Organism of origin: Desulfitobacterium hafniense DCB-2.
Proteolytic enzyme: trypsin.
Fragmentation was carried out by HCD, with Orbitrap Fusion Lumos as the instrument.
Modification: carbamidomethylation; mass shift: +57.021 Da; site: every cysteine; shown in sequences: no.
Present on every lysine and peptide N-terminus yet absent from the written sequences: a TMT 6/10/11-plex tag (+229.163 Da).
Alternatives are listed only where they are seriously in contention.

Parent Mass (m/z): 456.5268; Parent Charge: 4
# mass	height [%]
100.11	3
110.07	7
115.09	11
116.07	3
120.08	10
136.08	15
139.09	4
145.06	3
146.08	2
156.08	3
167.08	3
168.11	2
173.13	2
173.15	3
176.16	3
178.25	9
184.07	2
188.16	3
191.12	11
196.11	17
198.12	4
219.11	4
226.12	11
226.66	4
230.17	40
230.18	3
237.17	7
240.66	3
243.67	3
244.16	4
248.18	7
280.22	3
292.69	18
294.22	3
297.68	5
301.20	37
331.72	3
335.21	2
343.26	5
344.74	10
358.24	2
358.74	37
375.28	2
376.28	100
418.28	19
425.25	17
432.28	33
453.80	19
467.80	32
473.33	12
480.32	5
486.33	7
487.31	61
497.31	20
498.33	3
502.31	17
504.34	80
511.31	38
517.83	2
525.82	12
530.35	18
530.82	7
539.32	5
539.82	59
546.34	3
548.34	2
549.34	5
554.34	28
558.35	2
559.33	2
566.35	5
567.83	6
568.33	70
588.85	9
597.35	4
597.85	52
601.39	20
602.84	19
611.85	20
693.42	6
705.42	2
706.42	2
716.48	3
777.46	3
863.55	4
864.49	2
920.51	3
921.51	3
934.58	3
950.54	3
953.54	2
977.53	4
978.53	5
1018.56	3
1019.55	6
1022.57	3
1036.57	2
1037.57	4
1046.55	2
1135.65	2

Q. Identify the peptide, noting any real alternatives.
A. {"KQ[+0.9840]FASGGSPQK": 0.99}

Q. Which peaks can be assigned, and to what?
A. 120.08 imm(F), 145.06 int(SG), 191.12 int(FA-CO), 198.12 int(PQ-CO), 219.11 int(FA), 226.12 int(PQ), 230.17 intact tag, 244.16 y2-NH3++, 292.69 y3-NH3++, 294.22 b1++, 301.20 y3++, 358.74 b2++, 376.28 y1, 432.28 b3++, 467.80 b4++, 486.33 y2-H2O, 487.31 y2-NH3, 502.31 b5-H2O++, 504.34 y2, 511.31 b5++, 530.82 b6-H2O++, 539.82 b6++, 559.33 b7-H2O++, 568.33 b7++, 601.39 y3, 602.84 b8-H2O++, 611.85 b8++, 716.48 b2, 863.55 b3, 934.58 b4, 1135.65 b7